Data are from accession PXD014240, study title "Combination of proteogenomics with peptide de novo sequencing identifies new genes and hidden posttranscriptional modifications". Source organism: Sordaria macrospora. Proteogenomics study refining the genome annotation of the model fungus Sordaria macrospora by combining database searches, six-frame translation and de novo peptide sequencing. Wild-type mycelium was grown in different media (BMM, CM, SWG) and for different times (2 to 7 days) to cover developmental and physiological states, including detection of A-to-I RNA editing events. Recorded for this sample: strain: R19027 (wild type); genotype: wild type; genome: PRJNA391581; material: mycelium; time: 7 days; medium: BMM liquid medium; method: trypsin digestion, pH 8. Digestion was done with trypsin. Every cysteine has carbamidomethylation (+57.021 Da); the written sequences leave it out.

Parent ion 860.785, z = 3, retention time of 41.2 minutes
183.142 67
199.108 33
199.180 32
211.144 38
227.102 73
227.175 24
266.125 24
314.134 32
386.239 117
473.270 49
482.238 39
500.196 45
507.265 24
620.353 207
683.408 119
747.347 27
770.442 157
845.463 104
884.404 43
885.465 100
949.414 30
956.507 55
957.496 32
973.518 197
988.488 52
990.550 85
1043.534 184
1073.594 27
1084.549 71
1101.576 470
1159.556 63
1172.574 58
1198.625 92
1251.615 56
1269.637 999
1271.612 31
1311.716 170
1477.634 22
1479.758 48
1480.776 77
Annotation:
199.108,int. PE-CO
199.180,a2
211.144,int. PL
227.102,int. PE
227.175,b2
266.125,int. QH
314.134,int. PES
386.239,y4
473.270,y5
482.238,int. QPQQ
500.196,int. PESAD
507.265,int. LQHQ
620.353,b5
683.408,y7
770.442,y8
845.463,b7
885.465,y9
956.507,y10
973.518,b8
1043.534,y11
1084.549,b9-NH3
1101.576,b9
1172.574,y12
1198.625,b10
1251.615,y13-H2O
1269.637,y13
1311.716,b11
1479.758,y15
First choice: ILQHQPQQQPLPESADSPLSPAAK
Posterior probability: 0.99
Explained intensity: 87% | Protein match: Uncharacterized protein (SMACR_08388, A0A8S8ZSR2) | Organism: Sordaria macrospora | Stretches of unproven order: Q3-Q5, P6-Q7, P18-L19, P21-K24